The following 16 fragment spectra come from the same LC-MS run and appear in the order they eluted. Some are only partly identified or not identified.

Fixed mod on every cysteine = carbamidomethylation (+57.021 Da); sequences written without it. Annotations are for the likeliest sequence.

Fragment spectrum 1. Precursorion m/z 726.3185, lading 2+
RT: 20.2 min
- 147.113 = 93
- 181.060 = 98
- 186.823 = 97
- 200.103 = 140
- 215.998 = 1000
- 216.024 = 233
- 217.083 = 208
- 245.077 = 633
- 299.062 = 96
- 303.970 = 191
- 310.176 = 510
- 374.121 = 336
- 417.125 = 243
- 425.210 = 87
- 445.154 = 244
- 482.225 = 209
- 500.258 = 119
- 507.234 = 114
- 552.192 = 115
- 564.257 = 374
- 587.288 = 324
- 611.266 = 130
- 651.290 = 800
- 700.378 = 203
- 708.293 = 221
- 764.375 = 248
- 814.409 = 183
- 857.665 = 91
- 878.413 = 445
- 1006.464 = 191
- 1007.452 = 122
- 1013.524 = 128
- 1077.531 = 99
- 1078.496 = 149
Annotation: 200.10 (AQ internal), 217.08 (a2), 245.08 (b2), 374.12 (b3), 445.15 (b4), 500.26 (y5-CH4SO), 507.23 (y4), 564.26 (y5), 587.29 (y6-CH4SO), 651.29 (y6), 700.38 (y7-CH4SO), 764.38 (y7), 878.41 (y8), 1006.46 (y9), 1077.53 (y10)
Possible peptides:
* DEEAQNLSGGM(+15.99)QR via the M+1 peak (very strong, 99%)
Monoisotopic mass: 1449.6154 Da | Share of listed intensity explained: 53% | From protein: P-type phospholipid transporter (abca4b, F1R045)

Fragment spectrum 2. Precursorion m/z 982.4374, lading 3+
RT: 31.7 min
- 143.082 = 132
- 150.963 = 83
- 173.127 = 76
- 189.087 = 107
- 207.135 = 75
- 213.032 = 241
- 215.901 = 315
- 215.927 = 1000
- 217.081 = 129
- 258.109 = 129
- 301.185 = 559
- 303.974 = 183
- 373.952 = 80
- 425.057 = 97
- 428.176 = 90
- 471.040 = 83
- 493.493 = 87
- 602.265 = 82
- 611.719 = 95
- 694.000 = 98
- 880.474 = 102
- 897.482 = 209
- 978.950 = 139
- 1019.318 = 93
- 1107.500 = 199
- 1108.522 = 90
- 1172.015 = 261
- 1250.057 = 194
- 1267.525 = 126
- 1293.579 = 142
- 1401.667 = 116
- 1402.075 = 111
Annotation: 143.08 (b2), 258.11 (b3), 301.19 (y3), 428.18 (b5-H2O), 897.48 (y9), 1107.50 (y21^2), 1172.02 (y22^2), 1250.06 (y24^2), 1293.58 (y25^2)
Possible peptides:
* AADTSGVEEEAAGEQEQTDEPQAGKDPGK via the M+1 peak (strong, 90%)
Monoisotopic mass: 2943.2854 Da | Share of listed intensity explained: 35% | From protein: Enolase-phosphatase E1 (si:ch211-137a8.4, X1WH50)

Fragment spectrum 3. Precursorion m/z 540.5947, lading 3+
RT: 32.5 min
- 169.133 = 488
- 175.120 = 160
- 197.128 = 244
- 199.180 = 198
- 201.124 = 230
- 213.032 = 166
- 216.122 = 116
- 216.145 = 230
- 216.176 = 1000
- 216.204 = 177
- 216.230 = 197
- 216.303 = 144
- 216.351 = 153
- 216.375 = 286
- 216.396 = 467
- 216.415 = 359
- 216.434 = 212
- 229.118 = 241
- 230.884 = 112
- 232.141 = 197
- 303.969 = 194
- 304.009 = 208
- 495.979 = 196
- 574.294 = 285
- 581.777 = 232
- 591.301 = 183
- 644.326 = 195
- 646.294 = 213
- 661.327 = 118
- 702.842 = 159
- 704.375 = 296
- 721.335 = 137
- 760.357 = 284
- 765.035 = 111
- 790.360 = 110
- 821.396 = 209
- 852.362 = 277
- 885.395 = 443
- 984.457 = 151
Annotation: 175.12 (y1), 232.14 (y2), 581.78 (y11^2), 646.29 (y12^2), 661.33 (y7), 702.84 (y13^2), 760.36 (y14^2)
Possible peptides:
* VDLESEREVAGSDGR via the M+1 peak (very strong, 99%)
Monoisotopic mass: 1617.7594 Da | Share of listed intensity explained: 15% | From protein: small monomeric GTPase (rap2c, Q5XJT7)

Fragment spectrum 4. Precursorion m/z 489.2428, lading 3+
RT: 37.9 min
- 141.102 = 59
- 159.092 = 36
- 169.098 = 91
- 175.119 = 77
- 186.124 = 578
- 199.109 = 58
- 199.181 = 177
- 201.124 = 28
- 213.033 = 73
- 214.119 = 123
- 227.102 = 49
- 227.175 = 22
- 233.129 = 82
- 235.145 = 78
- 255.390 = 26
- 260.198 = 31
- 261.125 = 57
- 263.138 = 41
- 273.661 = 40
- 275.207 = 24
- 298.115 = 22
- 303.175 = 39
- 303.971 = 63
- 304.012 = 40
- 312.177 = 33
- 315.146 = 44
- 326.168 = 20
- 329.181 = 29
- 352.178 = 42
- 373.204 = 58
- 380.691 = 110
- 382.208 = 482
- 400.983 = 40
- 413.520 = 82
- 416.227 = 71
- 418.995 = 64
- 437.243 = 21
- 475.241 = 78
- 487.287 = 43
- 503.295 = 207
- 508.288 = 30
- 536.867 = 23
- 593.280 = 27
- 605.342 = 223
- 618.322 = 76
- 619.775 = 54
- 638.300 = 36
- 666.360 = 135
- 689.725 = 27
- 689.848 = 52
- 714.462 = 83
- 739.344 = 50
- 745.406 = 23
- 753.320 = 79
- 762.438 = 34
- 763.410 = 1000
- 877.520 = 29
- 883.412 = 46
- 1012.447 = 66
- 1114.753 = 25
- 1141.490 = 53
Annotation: 175.12 (y1), 199.18 (a2), 227.18 (b2), 312.18 (y2), 413.52 (y10^3), 475.24 (y3), 619.78 (y10^2), 638.30 (y4), 739.34 (y5), 883.41 (y7), 1012.45 (y8), 1141.49 (y9)
Possible peptides:
* LIPEEGSTYYHR via the M+1 peak (strong, 90%)
Monoisotopic mass: 1463.7045 Da | Share of listed intensity explained: 14% | From protein: Ganglioside-induced differentiation-associated protein 1 (gdap1, Q78AN2)

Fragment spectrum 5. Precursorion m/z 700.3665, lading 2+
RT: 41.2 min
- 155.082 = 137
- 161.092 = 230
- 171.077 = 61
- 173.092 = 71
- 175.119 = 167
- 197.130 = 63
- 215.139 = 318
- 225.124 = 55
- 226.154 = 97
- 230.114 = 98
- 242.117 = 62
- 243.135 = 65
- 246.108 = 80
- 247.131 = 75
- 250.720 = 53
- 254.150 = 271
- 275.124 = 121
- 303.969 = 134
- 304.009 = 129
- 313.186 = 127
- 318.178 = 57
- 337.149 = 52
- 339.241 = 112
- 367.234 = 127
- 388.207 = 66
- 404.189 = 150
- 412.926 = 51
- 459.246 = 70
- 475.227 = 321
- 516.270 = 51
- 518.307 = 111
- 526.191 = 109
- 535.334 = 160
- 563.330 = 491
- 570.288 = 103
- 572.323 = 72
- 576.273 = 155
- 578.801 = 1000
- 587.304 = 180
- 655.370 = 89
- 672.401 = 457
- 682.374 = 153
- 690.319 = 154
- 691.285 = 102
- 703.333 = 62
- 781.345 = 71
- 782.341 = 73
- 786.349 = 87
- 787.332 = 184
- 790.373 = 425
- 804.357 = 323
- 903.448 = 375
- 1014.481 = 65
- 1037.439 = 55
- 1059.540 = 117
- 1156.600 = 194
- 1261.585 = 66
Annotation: 215.14 (a2), 225.12 (b2-H2O), 243.14 (b2), 254.15 (PGV internal), 318.18 (y3), 367.23 (IPGV internal), 570.29 (y11-NH3^2), 578.80 (y11^2), 703.33 (y6), 790.37 (y7), 903.45 (y8), 1059.54 (y10), 1156.60 (y11)
Possible peptides:
* EIPGVISQQENGK via the M+1 peak (very strong, 99%)
Monoisotopic mass: 1397.7151 Da | Share of listed intensity explained: 36% | From protein: Cell adhesion molecule 4 isoform X1 (cadm4, A0AC58HGB3)

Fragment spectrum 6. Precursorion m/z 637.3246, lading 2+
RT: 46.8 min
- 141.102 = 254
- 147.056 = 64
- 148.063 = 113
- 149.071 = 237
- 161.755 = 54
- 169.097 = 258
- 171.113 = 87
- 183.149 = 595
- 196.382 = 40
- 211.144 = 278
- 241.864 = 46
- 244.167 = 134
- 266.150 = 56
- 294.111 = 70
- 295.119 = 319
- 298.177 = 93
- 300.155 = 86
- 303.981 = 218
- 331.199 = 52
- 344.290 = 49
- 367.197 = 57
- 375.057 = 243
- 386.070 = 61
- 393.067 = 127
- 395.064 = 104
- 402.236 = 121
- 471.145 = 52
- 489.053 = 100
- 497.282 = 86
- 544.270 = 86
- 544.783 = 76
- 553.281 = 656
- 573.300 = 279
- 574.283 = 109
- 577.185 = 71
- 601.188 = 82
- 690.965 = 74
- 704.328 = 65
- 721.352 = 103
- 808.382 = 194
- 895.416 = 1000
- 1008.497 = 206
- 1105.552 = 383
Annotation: 141.10 (a2), 169.10 (b2), 183.15 (PI-CO internal), 211.14 (PI internal), 244.17 (y2), 266.15 (b3), 298.18 (PIS internal), 331.20 (y3), 402.24 (y4), 544.27 (y11-H2O^2), 553.28 (y11^2), 574.28 (y6), 704.33 (y7-NH3), 721.35 (y7), 808.38 (y8), 895.42 (y9), 1008.50 (y10), 1105.55 (y11)
Possible peptides:
* PAPISSFGDASPK (very strong, 99%)
Monoisotopic mass: 1272.6350 Da | Precursor error: -0.3 ppm | Share of listed intensity explained: 62% | From protein: Reticulon (rtn4a, Q4G5W2)

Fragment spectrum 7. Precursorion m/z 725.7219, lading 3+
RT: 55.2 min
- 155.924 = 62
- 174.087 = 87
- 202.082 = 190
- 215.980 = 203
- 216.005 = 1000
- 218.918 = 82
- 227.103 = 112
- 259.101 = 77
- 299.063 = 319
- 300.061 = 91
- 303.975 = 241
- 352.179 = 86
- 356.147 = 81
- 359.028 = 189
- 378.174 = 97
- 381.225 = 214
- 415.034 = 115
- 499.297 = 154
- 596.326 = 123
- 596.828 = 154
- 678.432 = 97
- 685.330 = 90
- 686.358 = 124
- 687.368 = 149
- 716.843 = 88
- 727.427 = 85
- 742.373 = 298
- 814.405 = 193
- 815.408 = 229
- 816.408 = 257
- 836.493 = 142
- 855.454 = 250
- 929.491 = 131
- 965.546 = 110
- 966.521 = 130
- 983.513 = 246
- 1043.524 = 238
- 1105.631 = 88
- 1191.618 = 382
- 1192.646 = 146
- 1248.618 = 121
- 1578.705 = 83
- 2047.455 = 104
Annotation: 356.15 (PEE internal), 381.23 (y3), 596.33 (y11^2), 596.83 (y11^2+i), 678.43 (y6), 742.37 (b6), 836.49 (y8), 855.45 (b7), 965.55 (y9), 983.51 (b8), 1191.62 (y11)
Possible peptides:
* KEQEQVIQPEESAALLPHK via the M+1 peak (strong, 90%)
Monoisotopic mass: 2173.1379 Da | Share of listed intensity explained: 28% | From protein: Band 4.1-like protein 2 isoform X1 (wu:fi46h04, A0AC58I782)

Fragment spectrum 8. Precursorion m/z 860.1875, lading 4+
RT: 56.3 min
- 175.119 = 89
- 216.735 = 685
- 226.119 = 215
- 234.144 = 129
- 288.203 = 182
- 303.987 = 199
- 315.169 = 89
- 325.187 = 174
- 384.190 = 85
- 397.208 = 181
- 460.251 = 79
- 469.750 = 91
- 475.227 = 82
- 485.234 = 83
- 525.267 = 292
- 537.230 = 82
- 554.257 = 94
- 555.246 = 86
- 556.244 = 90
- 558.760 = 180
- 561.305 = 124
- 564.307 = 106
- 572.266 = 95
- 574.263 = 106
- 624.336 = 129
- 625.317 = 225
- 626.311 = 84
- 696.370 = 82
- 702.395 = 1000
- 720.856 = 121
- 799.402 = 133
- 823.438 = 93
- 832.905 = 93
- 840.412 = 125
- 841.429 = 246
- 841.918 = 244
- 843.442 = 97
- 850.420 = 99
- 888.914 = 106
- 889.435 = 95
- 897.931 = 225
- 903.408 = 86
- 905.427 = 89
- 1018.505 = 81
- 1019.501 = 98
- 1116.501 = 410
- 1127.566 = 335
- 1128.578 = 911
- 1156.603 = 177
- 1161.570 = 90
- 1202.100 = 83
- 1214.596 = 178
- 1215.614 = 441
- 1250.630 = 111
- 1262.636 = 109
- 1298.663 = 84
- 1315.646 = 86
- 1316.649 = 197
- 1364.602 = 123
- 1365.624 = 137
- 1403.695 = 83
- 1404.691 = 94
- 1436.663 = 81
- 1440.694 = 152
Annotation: 558.76 (y10^2), 625.32 (y5), 720.86 (y13^2), 823.44 (b10-H2O), 840.41 (y16^2), 841.43 (b10), 1018.51 (y20^2), 1116.50 (y10), 1298.66 (y26^2), 1440.69 (y13)
Possible peptides:
* ITSSAPAAAAPPPPATPTSAPAAPQVPGSSYPPHM(+15.99)K via the M+1 peak (weak, 60%)
* other (weak, 40%)

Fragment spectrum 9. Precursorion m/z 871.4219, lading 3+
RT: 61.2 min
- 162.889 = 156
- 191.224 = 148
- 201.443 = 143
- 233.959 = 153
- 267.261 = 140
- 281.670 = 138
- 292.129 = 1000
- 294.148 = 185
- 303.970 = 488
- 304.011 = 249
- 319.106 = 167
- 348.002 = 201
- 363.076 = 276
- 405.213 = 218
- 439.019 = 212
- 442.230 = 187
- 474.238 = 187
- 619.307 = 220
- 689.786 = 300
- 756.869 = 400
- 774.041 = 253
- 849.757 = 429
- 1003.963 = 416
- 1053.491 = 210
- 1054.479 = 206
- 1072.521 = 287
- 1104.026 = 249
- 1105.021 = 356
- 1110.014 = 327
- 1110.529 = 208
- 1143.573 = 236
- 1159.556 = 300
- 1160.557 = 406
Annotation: 292.13 (b2), 294.15 (y2), 405.21 (b3), 474.24 (b4-H2O), 774.04 (y19^3), 849.76 (precursor-CH4SO^3), 1003.96 (y16^2), 1053.49 (b17^2), 1104.03 (y18^2), 1110.01 (b18^2), 1159.56 (b19^2), 1160.56 (y19^2)
Possible peptides:
* YQLSIHETEDNNDNRYLLVM(+15.99)K via the M+1 peak (strong, 90%)
Monoisotopic mass: 2610.2384 Da | Share of listed intensity explained: 46% | From protein: Sodium/potassium-transporting ATPase subunit alpha (atp1a3b, Q4KMK4)

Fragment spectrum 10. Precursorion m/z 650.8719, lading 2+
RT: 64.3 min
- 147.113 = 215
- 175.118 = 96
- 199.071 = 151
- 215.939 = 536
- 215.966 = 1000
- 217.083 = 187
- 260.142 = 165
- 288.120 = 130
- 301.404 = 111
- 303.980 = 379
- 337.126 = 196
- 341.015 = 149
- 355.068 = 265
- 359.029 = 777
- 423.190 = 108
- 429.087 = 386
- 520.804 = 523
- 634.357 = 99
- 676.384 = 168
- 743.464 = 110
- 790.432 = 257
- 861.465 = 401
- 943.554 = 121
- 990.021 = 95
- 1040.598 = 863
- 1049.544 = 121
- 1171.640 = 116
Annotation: 147.11 (y1), 260.14 (b2), 520.80 (y9^2), 743.46 (y6), 943.55 (y8), 1040.60 (y9), 1171.64 (y10)
Possible peptides:
* KMPEAIQLIEK via the M+1 peak (very strong, 99%)
Monoisotopic mass: 1298.7268 Da | Share of listed intensity explained: 27% | From protein: Gamma-soluble NSF attachment protein (napgb, Q6DGJ7)

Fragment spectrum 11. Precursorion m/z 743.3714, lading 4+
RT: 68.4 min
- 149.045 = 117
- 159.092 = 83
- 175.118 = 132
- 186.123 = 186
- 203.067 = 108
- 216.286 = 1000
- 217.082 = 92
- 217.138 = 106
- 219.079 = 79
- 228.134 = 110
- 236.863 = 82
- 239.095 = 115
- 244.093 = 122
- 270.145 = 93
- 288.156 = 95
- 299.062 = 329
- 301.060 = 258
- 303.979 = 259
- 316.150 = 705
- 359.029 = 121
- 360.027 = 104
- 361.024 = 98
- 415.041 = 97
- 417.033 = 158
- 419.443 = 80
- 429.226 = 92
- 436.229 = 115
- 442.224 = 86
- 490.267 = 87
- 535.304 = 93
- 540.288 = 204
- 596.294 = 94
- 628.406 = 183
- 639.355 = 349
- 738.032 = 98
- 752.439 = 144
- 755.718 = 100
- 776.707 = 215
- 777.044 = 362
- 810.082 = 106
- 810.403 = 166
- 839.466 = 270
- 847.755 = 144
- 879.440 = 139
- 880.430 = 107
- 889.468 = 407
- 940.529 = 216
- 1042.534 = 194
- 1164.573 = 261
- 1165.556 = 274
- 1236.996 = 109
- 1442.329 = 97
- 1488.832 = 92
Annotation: 175.12 (y1), 203.07 (b2), 288.16 (a3), 316.15 (b3), 540.29 (y4), 639.36 (y5), 752.44 (y6), 776.71 (y21^3), 777.04 (y21^3+i), 839.47 (y7), 847.76 (y23^3), 940.53 (y8), 1042.53 (y19^2), 1164.57 (y21^2)
Possible peptides:
* SDLLNVDEGLERPM(+15.99)SAASQTSIVVHER via the M+1 peak (strong, 90%)
Monoisotopic mass: 2968.4560 Da | Share of listed intensity explained: 36% | From protein: Uncharacterized protein cngb1a isoform X1 (cngb1a, A0A8M3AS70)

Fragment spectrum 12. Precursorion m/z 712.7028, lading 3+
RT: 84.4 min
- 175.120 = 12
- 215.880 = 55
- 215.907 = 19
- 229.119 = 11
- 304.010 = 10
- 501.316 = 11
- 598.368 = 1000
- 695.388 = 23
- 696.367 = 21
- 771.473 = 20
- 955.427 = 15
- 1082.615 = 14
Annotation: 175.12 (y1), 501.32 (y4), 598.37 (y5)
Possible peptides:
* LSISANDDPIYFAEPVVQR via the M+2 peak (weak, 60%)
* other (weak, 40%)

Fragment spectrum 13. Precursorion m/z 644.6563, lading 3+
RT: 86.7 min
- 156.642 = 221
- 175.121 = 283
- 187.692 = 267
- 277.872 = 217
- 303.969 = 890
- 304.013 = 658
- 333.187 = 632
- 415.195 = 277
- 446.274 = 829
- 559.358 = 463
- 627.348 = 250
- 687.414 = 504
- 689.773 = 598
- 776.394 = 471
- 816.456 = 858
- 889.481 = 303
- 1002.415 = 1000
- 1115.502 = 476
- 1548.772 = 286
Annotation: 175.12 (y1), 333.19 (y3), 446.27 (y4), 559.36 (y5), 687.41 (y6), 816.46 (y7), 1002.42 (b9), 1115.50 (b10)
Possible peptides:
* HTLGYGDEEIEQLLASR via the M+1 peak (strong, 90%)
Monoisotopic mass: 1929.9432 Da | Share of listed intensity explained: 53% | From protein: Succinyl-CoA:glutarate CoA-transferase isoform X1 (sugct, A0AC58IQY0)

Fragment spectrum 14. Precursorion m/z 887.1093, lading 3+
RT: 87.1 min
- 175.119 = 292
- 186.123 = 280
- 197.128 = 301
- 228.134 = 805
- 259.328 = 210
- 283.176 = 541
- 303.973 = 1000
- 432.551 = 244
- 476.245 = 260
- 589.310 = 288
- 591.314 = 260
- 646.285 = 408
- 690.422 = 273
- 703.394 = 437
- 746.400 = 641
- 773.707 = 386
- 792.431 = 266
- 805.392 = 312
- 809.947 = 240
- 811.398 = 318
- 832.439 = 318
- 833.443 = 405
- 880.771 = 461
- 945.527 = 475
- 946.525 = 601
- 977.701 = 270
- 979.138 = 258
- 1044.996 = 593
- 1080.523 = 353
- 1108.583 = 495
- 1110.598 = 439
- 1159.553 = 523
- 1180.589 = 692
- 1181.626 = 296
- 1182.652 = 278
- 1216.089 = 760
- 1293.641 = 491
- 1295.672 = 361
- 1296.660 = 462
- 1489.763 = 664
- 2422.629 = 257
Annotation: 175.12 (y1), 228.13 (b2), 703.39 (y6-H2O), 746.40 (y13^2), 792.43 (y7), 880.77 (precursor-H2O^3), 1045.00 (y18^2), 1080.52 (y19^2), 1159.55 (y21^2), 1216.09 (y22^2)
Possible peptides:
* VQISAAHTDEDIDRTVDAFIQTGR via the M+1 peak (strong, 90%)
Monoisotopic mass: 2657.3045 Da | Share of listed intensity explained: 30% | From protein: 2-amino-3-ketobutyrate coenzyme A ligase, mitochondrial (gcat, Q6NWC4)

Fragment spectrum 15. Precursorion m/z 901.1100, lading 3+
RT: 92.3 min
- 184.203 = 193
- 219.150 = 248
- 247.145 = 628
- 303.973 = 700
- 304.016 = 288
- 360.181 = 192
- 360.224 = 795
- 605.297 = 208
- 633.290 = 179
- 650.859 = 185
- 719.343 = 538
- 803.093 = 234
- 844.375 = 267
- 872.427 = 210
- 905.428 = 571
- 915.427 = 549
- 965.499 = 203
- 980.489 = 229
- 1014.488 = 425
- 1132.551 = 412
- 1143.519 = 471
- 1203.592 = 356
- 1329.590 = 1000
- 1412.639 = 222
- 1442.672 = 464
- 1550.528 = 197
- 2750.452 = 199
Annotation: 360.18 (y6^2), 605.30 (y5), 719.34 (y6), 905.43 (y7), 980.49 (b9), 1132.55 (y9), 1203.59 (y10)
Possible peptides:
* GNHQTLLDTPGSLYANLWNTQNSR via the M+1 peak (strong, 90%)
Monoisotopic mass: 2699.3052 Da | Share of listed intensity explained: 25% | From protein: Iron-sulfur clusters transporter ABCB7, mitochondrial (abcb7, E7F6F7)

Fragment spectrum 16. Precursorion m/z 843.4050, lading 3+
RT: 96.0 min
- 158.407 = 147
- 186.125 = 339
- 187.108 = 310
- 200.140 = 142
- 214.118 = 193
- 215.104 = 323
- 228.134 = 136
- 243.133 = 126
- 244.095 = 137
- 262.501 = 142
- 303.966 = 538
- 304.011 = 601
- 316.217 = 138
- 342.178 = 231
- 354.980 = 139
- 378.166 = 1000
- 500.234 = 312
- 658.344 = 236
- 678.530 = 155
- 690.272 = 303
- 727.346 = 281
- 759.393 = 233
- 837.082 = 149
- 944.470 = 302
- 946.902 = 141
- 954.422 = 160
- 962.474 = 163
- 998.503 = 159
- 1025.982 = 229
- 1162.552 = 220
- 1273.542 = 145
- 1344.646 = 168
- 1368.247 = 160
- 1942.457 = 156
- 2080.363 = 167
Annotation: 187.11 (a2), 200.14 (y2-H2O), 215.10 (b2), 378.17 (b3), 500.23 (PSSID internal), 658.34 (y6), 759.39 (y7), 837.08 (precursor-H2O^3), 944.47 (y9), 1025.98 (y19^2), 1162.55 (y11)
Possible peptides:
* DVYVPSSIDIFEAM(+15.99)GQTPDDIAK via the M+1 peak (strong, 90%)
Monoisotopic mass: 2526.1836 Da | Share of listed intensity explained: 41% | From protein: Retinol dehydrogenase 8 (rdh8a, Q6PC70)

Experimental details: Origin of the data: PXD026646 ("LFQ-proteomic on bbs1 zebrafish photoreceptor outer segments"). Sample organism: Danio rerio. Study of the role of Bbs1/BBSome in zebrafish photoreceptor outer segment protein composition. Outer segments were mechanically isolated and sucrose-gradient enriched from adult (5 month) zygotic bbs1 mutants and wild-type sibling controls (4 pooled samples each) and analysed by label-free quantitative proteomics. Recorded for this sample: material: photoreceptor outer segments (retina); genotype: bbs1 knockout; time: adult, 5 months; extract: sucrose gradient enriched outer segments. The digestion used trypsin. MS2 spectra: HCD, acquired on Q Exactive HF.